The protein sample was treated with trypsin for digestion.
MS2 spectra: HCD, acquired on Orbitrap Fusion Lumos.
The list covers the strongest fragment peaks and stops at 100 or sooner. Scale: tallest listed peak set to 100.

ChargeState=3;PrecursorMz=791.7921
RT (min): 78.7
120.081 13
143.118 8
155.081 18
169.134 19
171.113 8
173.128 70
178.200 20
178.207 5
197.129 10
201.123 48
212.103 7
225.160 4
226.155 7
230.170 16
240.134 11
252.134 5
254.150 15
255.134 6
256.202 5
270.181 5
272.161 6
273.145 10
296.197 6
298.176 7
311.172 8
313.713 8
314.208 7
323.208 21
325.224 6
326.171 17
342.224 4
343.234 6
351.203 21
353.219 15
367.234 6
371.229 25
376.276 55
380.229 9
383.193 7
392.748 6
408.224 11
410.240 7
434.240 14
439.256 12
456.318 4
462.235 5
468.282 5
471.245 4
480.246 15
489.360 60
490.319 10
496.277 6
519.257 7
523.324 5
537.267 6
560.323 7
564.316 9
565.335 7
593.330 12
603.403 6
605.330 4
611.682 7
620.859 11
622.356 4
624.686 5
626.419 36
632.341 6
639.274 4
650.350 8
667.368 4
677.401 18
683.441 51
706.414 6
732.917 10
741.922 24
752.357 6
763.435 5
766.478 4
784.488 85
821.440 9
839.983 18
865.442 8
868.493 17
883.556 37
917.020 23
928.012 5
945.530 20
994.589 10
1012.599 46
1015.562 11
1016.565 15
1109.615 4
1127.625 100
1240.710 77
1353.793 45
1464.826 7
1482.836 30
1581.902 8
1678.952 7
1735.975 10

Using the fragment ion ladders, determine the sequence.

Charge 3+ and m/z 791.7921 put the neutral mass of the precursor at 2372.354 Da.

In the y series, reading runs from the C-terminus and begins at water plus a proton (19.018):
y1 376.276: +357.258 = K(+229.16)
y2 489.360: +113.084 = L/I
y3 626.419: +137.059 = H
y4 683.441: +57.022 = G
y5 784.488: +101.047 = T
y6 883.556: +99.068 = V
y7 1012.599: +129.043 = E
y8 1127.625: +115.026 = D
y9 1240.710: +113.085 = L/I
y10 1353.793: +113.083 = L/I
y11 1482.836: +129.043 = E
y12 1581.902: +99.066 = V
y13 1678.952: +97.050 = P
y14 1735.975: +57.023 = G
Between the last y ion and the whole peptide (MH+): 637.39 = a stretch of undetermined residues

b ions in order from the N-terminus, measured from a proton (1.007):
b2 201.123: +200.116 = a gap that fits L/I + S, or T + V (order open)
b3 314.208: +113.085 = L/I
b4 371.229: +57.021 = G

b 371.229 plus y 1735.975 differs from the neutral mass plus two protons by 267.17 = a stretch of undetermined residues

Reading, N- to C-terminus: {200.116}LG{267.17}GPVELLDEVTGHLK[+229.1629] (unresolved stretches are given as masses). Leu and Ile weigh the same, so both are written L.

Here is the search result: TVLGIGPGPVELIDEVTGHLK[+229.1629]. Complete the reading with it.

Gap 200.116 -> TV (200.116)
Gap 267.17 -> IGP (267.158)
The peptide's calculated mass is 2372.352 Da.

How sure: 0.99
Matched peaks:
143.118 → internal LG-CO
155.081 → internal GP
169.134 → internal PV-CO
171.113 → internal LG
173.128 → a2
197.129 → internal PV
201.123 → b2
212.103 → internal GPG
230.170 → intact tag
252.134 → internal PGP
254.150 → internal GPV
270.181 → internal VLG
296.197 → b3-H2O
313.713 → y3 2+
314.208 → b3
326.171 → internal PVE
342.224 → y4 2+
343.234 → a4
351.203 → internal PGPV
353.219 → b4-H2O
371.229 → b4
376.276 → y1
383.193 → internal GPVE
392.748 → y5 2+
439.256 → internal PVEL
471.245 → internal ELID
480.246 → internal PGPVE
489.360 → y2
523.324 → b6-H2O
564.316 → y8 2+
593.330 → internal PGPVEL
620.859 → y9 2+
626.419 → y3
667.368 → internal PVELID
677.401 → y10 2+
683.441 → y4
732.917 → y11-H2O 2+
741.922 → y11 2+
766.478 → y5-H2O
784.488 → y5
839.983 → y13 2+
868.493 → y14 2+
883.556 → y6
917.020 → y15 2+
945.530 → y16 2+
994.589 → y7-H2O
1012.599 → y7
1109.615 → y8-H2O
1127.625 → y8
1240.710 → y9
1353.793 → y10
1464.826 → y11-H2O
1482.836 → y11
1581.902 → y12
1678.952 → y13
1735.975 → y14